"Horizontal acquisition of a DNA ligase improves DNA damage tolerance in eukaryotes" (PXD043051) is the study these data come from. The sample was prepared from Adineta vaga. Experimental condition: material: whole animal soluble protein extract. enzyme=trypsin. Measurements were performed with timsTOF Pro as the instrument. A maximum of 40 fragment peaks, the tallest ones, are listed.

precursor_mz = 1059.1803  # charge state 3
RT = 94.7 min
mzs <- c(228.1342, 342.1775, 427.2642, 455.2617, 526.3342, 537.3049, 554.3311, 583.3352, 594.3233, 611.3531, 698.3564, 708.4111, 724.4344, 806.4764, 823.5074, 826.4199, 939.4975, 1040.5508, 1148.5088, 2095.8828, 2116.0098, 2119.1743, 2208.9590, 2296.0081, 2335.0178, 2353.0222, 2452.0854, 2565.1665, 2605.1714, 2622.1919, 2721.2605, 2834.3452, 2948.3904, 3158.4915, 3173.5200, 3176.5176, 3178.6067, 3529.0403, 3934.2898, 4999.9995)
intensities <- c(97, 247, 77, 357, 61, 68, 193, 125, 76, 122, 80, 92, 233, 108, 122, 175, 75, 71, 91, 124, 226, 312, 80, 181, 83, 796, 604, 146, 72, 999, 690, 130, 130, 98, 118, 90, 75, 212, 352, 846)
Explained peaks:
583.3352 y5
698.3564 y6
826.4199 y8
939.4975 y9
1040.5508 y10
2095.8828 y19
2208.9590 y20
2296.0081 y21
1148.5088 y21²⁺
2353.0222 y22
2452.0854 y23
2565.1665 y24
2622.1919 y25
2721.2605 y26
2834.3452 y27
2948.3904 y28
228.1342 b2
342.1775 b3
455.2617 b4
554.3311 b5
611.3531 b6
724.4344 b7
823.5074 b8
2335.0178 y22-H2O
2605.1714 y25-NH3
537.3049 b5-NH3
594.3233 b6-NH3
806.4764 b8-NH3
427.2642 a4
526.3342 a5
Putative peptide: NLNIVGLVGSIDNDFC[Carbamidomethyl]GTDMTIGADSALHR, very strong
Modifications: carbamidomethylation on C16
Monoisotopic mass: 3174.5074 Da
Error: +3.7 ppm
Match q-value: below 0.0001
Stretches of unproven order: N1-L2, D12-M20, G23-A24, S26-R30